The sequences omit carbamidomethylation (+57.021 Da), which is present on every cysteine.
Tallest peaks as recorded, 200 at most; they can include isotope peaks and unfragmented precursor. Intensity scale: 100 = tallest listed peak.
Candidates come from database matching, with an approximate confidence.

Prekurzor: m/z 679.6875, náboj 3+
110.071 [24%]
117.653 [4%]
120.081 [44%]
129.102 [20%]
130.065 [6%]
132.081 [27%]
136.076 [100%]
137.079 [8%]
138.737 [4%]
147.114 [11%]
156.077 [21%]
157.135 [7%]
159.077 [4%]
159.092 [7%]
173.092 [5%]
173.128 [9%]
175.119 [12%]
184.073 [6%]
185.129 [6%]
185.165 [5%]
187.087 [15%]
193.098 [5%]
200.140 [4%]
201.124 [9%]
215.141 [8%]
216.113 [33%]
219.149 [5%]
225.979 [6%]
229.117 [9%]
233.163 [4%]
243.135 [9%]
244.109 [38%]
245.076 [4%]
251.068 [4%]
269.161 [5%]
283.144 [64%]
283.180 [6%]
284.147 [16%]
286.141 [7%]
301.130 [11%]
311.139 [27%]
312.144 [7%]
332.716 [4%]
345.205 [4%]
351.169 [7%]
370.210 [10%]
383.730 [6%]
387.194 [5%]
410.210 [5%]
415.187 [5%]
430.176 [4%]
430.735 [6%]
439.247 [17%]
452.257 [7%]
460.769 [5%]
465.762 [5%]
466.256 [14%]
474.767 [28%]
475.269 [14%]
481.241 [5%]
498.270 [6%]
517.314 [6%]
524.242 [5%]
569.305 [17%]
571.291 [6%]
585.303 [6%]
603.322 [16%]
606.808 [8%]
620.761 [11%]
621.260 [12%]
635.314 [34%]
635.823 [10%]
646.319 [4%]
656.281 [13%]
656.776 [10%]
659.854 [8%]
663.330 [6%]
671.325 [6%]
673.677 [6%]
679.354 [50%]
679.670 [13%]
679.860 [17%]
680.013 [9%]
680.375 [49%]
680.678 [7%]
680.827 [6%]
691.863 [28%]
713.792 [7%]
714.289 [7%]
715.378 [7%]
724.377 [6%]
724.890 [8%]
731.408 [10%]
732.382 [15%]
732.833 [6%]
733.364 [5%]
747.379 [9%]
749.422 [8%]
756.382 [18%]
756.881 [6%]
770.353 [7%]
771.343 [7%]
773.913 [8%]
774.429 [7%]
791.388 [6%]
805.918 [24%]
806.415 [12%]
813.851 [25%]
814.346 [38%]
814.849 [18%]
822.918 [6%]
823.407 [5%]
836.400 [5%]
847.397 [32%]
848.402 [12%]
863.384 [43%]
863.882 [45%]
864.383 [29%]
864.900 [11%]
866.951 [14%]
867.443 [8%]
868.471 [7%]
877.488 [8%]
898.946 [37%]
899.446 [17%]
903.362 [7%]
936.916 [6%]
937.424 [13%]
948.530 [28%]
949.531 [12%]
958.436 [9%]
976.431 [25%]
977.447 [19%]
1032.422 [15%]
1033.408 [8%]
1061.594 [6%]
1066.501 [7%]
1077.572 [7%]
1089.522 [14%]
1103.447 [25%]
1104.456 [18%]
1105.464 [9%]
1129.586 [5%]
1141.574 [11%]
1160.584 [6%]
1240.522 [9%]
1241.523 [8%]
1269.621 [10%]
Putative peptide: KHQILEQALEDYAQTIH - 0.99
Mods: none
Chemical formula: C90H141N25O29
Intensity explained: 23%
Peptide ends: one end was not made by the enzyme
Identified fragments:
136.076  Y immonium
847.397  y7
474.767  b8++
948.530  b8
976.431  y8
110.071  H immonium
156.077  y1
569.305  y5
439.247  b7++
466.256  b8-NH3++
1089.522  y9
475.269  b8++ 13C
949.531  b8 13C
848.402  y7 13C
370.210  y3
731.408  b6-H2O
958.436  y8-H2O
137.079  Y immonium 13C
877.488  b7
749.422  b6
498.270  y4
430.735  b7-NH3++
673.677  precursor-H2O+++
1061.594  b9
481.241  y4-NH3
269.161  y2
465.762  b8-H2O++

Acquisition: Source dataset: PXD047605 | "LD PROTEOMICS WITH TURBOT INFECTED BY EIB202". The sample analysed here came from Scophthalmus maximus. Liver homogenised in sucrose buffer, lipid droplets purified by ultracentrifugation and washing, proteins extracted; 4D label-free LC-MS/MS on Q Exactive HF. The proteins had been digested by trypsin. Fragmentation was carried out by HCD, with Q Exactive HF as the instrument.